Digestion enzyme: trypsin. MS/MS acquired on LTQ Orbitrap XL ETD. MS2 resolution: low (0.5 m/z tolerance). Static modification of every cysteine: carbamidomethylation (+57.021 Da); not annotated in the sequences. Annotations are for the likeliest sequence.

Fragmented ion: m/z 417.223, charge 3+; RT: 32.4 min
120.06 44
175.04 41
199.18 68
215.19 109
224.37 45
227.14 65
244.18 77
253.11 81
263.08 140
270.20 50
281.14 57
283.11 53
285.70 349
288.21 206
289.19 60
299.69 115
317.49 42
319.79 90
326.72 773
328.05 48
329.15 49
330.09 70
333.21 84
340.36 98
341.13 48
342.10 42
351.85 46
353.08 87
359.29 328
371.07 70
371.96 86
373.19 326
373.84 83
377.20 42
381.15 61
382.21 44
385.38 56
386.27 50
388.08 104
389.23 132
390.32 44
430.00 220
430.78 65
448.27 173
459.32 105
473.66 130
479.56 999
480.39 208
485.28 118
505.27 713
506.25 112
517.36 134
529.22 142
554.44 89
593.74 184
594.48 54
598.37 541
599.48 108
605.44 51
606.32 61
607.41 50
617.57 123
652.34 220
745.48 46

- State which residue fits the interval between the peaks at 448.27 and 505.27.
  The gap amounts to 57.00; the matching residue is glycine (G) at residue mass 57.02.

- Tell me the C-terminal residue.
  Arginine (R).

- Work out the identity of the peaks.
  * 326.72 = y6 2+
* 505.27 = y5
* 598.37 = b6
* 373.19 = b7 2+
* 652.34 = y6
* 448.27 = y4
* 485.28 = b5
* 299.69 = b6 2+
* 506.25 = y5 iso1
* 599.48 = b6 iso1
* 459.32 = b9 2+
* 554.44 = y10 2+
* 333.21 = y3
* 253.11 = y5 2+ or b3-H2O
* 745.48 = b7
* 120.06 = F immonium
* 175.04 = y1

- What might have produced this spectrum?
  AAKDVLFGDSAR
Confidence: very strong, 99%

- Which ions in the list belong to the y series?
  y1, y3, y4, y5, y6 and y10.

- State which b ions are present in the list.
  b5, b6, b7 and b9.